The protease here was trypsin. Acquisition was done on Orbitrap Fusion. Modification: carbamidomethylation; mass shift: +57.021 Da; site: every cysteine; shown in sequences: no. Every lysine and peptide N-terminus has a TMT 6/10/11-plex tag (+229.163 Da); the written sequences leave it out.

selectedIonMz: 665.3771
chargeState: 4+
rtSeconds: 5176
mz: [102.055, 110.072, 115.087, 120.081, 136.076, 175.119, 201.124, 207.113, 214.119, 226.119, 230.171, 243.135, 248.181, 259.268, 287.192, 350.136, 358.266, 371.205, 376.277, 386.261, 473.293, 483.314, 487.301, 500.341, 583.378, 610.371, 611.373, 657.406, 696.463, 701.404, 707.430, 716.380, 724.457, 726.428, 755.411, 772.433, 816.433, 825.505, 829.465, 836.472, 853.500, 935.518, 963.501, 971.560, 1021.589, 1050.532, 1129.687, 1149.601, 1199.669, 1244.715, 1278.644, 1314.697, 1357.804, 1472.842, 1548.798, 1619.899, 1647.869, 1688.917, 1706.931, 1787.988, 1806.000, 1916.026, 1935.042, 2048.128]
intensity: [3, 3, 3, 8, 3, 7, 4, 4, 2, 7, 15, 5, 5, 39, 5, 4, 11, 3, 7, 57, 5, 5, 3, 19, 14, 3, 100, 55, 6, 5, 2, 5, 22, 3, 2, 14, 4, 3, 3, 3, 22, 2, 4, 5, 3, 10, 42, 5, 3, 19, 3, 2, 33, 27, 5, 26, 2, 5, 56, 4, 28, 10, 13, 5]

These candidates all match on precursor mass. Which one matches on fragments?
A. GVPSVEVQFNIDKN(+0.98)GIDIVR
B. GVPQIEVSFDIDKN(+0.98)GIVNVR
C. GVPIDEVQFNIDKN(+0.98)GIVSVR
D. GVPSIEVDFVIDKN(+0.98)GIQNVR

It's B: GVPQIEVSFDIDKN(+0.98)GIVNVR. For the b and y ions, the match counts are 4 for A, 19 for B, 4 for C and 4 for D.

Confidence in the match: secure, 99%
Peak labels: 102.055 is imm. E, 120.081 is imm. F, 175.119 is y1, 214.119 is VN internal, 226.119 is PQ internal, 230.171 is whole tag, 243.135 is IE internal, 287.192 is b1, 350.136 is SFD internal, 358.266 is a2, 371.205 is y3-NH3, 386.261 is b2, 473.293 is DK internal, 483.314 is b3, 487.301 is y4, 583.378 is a4, 611.373 is b4, 657.406 is y6, 696.463 is a5, 701.404 is DIDK internal, 707.430 is b5-NH3, 724.457 is b5, 755.411 is y7-NH3, 772.433 is y7, 825.505 is a6, 836.472 is b6-NH3, 853.500 is b6, 935.518 is b13-NH3++, 1021.589 is b8-H2O, 1129.687 is y8, 1244.715 is y9, 1357.804 is y10, 1472.842 is y11, 1619.899 is y12, 1688.917 is y13-H2O, 1706.931 is y13, 1787.988 is y14-H2O, 1806.000 is y14, 1935.042 is y15, 2048.128 is y16